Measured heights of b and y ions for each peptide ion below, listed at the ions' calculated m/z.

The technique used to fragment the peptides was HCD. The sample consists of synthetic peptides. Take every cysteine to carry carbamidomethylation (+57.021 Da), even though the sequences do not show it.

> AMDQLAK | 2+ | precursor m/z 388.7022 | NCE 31
147.113 100 y1
203.085 6 b2
218.150 47 y2
331.234 23 y3
459.293 8 y4
574.320 59 y5
705.360 16 y6

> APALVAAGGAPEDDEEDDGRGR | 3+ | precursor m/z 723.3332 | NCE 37
169.097 100 b2
175.119 12 y1
223.135 13 y4++
232.140 12 y2
240.134 84 b3
280.649 12 y5++
353.218 40 b4
402.683 4 y7++
445.263 50 y4
452.287 15 b5
467.205 24 y8++
523.324 8 b6
524.718 45 y9++
560.290 23 y5
582.232 10 y10++
675.317 4 y6
695.279 45 y12++
730.798 9 y13++
759.309 18 y14++
787.819 36 y15++
804.359 4 y7
823.338 32 y16++
858.856 60 y17++
908.391 37 y18++
933.402 7 y8
964.933 8 y19++
1000.451 7 y20++
1048.429 7 y9

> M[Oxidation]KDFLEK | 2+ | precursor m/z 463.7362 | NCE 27
147.113 82 y1
276.155 32 y2
391.165 18 b3
536.308 29 y4
538.233 13 b4
651.335 100 y5
779.430 17 y6
780.360 32 b6

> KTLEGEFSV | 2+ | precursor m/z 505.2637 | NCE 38
118.086 98 y1
205.118 100 y2
230.150 7 b2
343.234 7 b3
352.187 3 y3
446.724 1 b8++
472.277 13 b4
529.298 13 b5
658.341 65 b6
780.377 1 y7
805.409 22 b7
892.441 6 b8

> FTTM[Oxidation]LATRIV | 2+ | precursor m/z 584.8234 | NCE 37
118.086 3 y1
231.170 6 y2
249.123 24 b2
336.724 1 y6++
350.171 3 b3
387.271 16 y3
410.241 5 y7++
460.765 3 y8++
469.742 2 b8++
488.319 42 y4
497.206 2 b4
559.356 100 y5
610.291 1 b5
672.440 92 y6
819.476 19 y7
920.523 15 y8
938.476 1 b8
1021.571 4 y9

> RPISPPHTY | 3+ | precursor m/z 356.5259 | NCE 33
182.081 23 y1
254.161 82 b2
283.129 5 y2
307.650 5 y5++
367.245 100 b3
420.188 21 y3
454.277 44 b4
517.241 26 y4
614.293 38 y5

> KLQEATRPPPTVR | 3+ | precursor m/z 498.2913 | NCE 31
175.119 9 y1
242.186 4 b2
285.174 1 y5++
333.700 5 y6++
370.245 1 b3
375.235 1 y3
414.240 8 b7++
462.275 2 y8++
462.767 1 b8++
472.288 2 y4
497.793 20 y9++
499.287 1 b4
511.293 1 b9++
562.315 26 y10++
570.325 1 b5
610.343 3 b11++
626.344 100 y11++
659.878 2 b12++
666.393 17 y6
682.886 97 y12++

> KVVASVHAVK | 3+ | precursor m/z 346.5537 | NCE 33
147.113 100 y1
159.113 13 y3++
227.642 35 y4++
228.171 14 b2
246.181 25 y2
317.218 50 y3
320.692 17 y6++
327.239 5 b3
356.211 16 y7++
361.221 21 b7++
396.740 7 b8++
398.276 6 b4
454.277 66 y4
455.279 13 y9++
485.308 20 b5
553.346 19 y5
584.377 24 b6
640.378 52 y6
711.415 78 y7

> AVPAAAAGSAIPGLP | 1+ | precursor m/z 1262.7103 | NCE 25
268.166 3 b3
339.203 1 b4
383.229 9 y4
410.240 2 b5
481.277 7 b6
496.313 6 y5
552.314 13 b7
609.336 9 b8
696.367 14 b9
711.404 1 y8
767.405 41 b10
782.441 1 y9
880.489 100 b11
977.541 6 b12
1034.563 6 b13
1092.605 2 y13
1147.647 27 b14

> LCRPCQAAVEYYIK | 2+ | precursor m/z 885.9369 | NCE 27
147.113 98 y1
260.197 88 y2
423.260 72 y3
430.223 54 b3
479.223 38 b8++
528.758 57 b9++
586.324 51 y4
593.279 100 b10++
674.810 63 b11++
749.380 24 y12++
756.342 69 b12++
815.365 31 b6
1056.508 57 b9
1185.550 96 b10
1341.651 39 y11
1348.614 76 b11
1511.677 70 b12
1624.761 58 b13

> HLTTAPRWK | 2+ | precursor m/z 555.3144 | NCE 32
147.113 2 y1
251.150 82 b2
333.192 2 y2
352.198 5 b3
379.719 1 y6++
389.222 2 b7++
430.243 1 y7++
453.246 1 b4
482.262 6 b8++
486.785 2 y8++
489.293 1 y3
524.283 2 b5
586.346 9 y4
657.383 6 y5
758.431 18 y6
777.437 1 b7
859.478 100 y7
972.562 31 y8

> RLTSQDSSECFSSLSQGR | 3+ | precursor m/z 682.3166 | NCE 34
175.119 62 y1
232.140 16 y2
360.199 14 y3
447.231 62 y4
560.315 31 y5
586.331 13 b5
647.347 64 y6
656.285 9 b11++
701.358 36 b6
734.379 100 y7
788.390 42 b7
875.422 26 b8
881.448 50 y8
1004.464 38 b9
1041.478 34 y9
1164.495 27 b10